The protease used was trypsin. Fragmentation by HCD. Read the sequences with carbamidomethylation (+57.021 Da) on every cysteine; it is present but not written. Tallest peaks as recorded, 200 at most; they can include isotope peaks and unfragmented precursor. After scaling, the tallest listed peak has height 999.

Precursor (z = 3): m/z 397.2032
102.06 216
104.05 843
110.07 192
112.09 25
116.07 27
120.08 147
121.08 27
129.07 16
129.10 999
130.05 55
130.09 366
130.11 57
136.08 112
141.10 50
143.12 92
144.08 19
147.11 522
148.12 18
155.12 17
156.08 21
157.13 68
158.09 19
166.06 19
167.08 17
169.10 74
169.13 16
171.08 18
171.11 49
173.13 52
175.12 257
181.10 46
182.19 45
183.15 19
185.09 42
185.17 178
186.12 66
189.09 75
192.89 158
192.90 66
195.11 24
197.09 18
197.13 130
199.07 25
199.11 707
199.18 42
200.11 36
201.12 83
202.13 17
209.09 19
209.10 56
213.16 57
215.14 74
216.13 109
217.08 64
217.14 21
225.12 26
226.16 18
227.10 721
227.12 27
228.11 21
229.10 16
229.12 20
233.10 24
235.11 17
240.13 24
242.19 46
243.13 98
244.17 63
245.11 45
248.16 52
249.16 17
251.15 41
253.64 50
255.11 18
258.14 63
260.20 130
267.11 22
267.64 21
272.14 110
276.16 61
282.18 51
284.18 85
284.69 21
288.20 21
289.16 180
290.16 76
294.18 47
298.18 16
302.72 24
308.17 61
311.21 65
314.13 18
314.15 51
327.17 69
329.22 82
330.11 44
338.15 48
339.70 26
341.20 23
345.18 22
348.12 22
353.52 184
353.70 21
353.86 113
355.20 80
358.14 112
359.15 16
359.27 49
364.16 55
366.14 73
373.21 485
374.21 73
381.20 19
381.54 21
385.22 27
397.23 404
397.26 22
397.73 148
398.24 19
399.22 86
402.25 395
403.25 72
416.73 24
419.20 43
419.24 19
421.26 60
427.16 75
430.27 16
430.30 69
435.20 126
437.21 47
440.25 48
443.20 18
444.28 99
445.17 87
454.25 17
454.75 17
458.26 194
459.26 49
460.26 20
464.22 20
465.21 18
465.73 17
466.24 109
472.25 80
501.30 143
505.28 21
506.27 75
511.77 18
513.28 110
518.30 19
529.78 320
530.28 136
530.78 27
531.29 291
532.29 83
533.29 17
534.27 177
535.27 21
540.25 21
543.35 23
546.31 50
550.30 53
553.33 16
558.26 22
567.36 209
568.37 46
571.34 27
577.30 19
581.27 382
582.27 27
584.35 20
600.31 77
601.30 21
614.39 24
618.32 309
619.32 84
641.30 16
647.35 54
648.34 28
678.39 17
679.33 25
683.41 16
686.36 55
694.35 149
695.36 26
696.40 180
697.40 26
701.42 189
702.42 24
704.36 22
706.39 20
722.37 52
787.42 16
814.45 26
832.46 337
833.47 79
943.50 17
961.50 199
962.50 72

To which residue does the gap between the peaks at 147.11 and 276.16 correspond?
Spacing 129.05 -> glutamine (Q) with deamidation, residue mass 129.04.

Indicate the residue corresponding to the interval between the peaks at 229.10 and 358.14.
Between the peaks lies a gap of 129.04, matching glutamate (E), for which the residue mass is 129.04.

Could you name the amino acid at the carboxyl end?
K, lysine.

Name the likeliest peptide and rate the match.
MPEMSIKPQ[+0.9840]K
Probability correct: 99%

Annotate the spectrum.
- 102.06: E immonium
- 104.05: M immonium
- 129.10: y1-H2O+
- 130.09: y1-NH3+
- 130.11: y1-H2O+ isotope
- 147.11: y1+
- 148.12: y1+ isotope
- 229.10: b2+
- 258.14: y2-H2O+
- 276.16: y2+
- 311.21: int. SIK-H2O
- 329.22: int. SIK
- 330.11: int. EMS-H2O
- 348.12: int. EMS
- 353.52: y9+++
- 353.86: y9+++ isotope
- 355.20: y3-H2O+
- 358.14: b3+
- 359.15: b3+ isotope
- 373.21: y3+
- 374.21: y3+ isotope
- 416.73: y7++
- 445.17: int. PEMS
- 460.26: int. MSIK
- 472.25: y8-H2O++
- 501.30: y4+
- 529.78: y9++
- 530.28: y9++ isotope
- 530.78: y9++ 2nd isotope
- 558.26: int. PEMSI
- 614.39: y5+
- 683.41: y6-H2O+
- 686.36: int. PEMSIK
- 701.42: y6+
- 702.42: y6+ isotope
- 814.45: y7-H2O+
- 832.46: y7+
- 943.50: y8-H2O+
- 961.50: y8+
- 962.50: y8+ isotope